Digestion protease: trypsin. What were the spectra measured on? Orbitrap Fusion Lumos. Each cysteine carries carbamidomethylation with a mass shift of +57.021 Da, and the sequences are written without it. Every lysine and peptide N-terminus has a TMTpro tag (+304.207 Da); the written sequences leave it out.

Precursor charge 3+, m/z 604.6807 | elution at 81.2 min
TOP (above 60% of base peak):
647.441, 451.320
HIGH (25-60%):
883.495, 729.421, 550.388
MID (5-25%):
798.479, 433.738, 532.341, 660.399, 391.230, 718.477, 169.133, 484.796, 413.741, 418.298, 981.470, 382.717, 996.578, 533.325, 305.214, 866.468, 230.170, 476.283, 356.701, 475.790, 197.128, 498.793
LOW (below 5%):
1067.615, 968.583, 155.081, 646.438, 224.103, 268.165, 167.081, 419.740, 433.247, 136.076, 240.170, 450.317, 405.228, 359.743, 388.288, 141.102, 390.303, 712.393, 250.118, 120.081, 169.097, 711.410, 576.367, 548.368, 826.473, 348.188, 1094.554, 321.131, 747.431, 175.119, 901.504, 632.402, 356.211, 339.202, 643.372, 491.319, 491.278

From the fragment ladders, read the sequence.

The precursor ion at m/z 604.6807 carries charge 3+, so its neutral mass is 1811.020 Da.

Take water plus a proton (19.018) as the start and read the y series from the C-terminus:
y1 451.320: +432.302 = K(+304.21)
y2 550.388: +99.068 = V
y3 647.441: +97.053 = P
y4 718.477: +71.036 = A
Last y -> MH+ (whole peptide): 1093.55 = an open gap

b ladder, read from the N-terminal end, beginning with a proton (1.007):
b1 418.298: +417.291 = L/I with the terminal +304.21
b2 532.341: +114.043 = N
b3 660.399: +128.058 = Q
b? 981.470: +321.071 = an open gap
b? 1094.554: +113.084 = L/I

The steps fix LNQ[321.071 Da]LAPVK, where a mass stands for residues that they leave open. I and L are not distinguished.

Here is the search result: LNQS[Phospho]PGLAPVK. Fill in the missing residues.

- S[Phospho]PG: calculated 321.073, observed 321.071
Total: 1811.020 Da calculated, 1811.020 Da from the precursor.

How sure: 99%
Fragment assignments:
451.32,y1+
550.39,y2+
647.44,y3+
718.48,y4+
359.74,y4++
418.30,b1+
532.34,b2+
660.40,b3+
981.47,b6+
1094.55,b7+
643.37,b3-NH3+
729.42,b4-H3PO4+
826.47,b5-H3PO4+
883.50,b6-H3PO4+
996.58,b7-H3PO4+
1067.62,b8-H3PO4+
390.30,a1+
632.40,a3+
141.10,AP-CO internal
155.08,PG internal
169.10,AP internal
169.13,PV-CO internal
197.13,PV internal
268.17,PGL internal
339.20,PGLA internal
305.21,cleaved tag